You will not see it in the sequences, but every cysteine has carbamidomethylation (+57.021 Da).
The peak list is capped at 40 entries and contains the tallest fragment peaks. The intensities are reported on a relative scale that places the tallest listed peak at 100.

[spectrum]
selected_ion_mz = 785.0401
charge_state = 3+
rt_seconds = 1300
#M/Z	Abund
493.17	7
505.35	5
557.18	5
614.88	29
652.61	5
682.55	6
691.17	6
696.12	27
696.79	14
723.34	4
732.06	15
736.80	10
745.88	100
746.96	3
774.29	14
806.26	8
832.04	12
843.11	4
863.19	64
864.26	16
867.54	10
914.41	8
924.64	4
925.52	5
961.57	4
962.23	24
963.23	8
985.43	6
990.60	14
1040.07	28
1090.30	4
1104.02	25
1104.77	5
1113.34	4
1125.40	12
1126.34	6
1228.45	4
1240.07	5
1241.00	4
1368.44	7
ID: GEKAKEAEAAGADYVGDADMVQK
Estimated probability: 99%
PTMs: none
Chemical formula: C98H157N27O38S
Theoretical neutral mass: 2352.0904 Da
Share of listed intensity explained: 84%
Taxon: Trichococcus patagoniensis
Peak assignments: b10²⁺ = 493.17; y4 = 505.35; b12²⁺ = 557.18; b13²⁺ = 614.88; y6 = 691.17; b14²⁺ = 696.79; b15-H2O²⁺ = 736.80; b15²⁺ = 745.88; b16²⁺ = 774.29; y7 = 806.26; b17²⁺ = 832.04; b8 = 843.11; y8 = 863.19; y8 isotope = 864.26; b18²⁺ = 867.54; b9 = 914.41; b19²⁺ = 924.64; y9 = 962.23; y9 isotope = 963.23; b10 = 985.43; b20²⁺ = 990.60; b21²⁺ = 1040.07; b22²⁺ = 1104.02; b12 = 1113.34; y10 = 1125.40; y10 isotope = 1126.34; b13 = 1228.45; y13 = 1368.44

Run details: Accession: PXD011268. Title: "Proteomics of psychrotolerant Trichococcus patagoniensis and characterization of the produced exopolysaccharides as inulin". Sample from Trichococcus patagoniensis. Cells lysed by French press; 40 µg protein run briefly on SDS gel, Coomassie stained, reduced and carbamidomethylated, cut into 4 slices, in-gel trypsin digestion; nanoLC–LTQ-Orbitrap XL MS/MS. Recorded for this sample: strain: DSM 18806T; material: cells; treatment: growth at 30 °C; extract: French press lysate, in-gel tryptic digest; fraction: gel slice c. Protease for the digest: trypsin. Spectra were acquired by CID fragmentation. Low-resolution MS/MS; allow 0.5 m/z on fragment masses.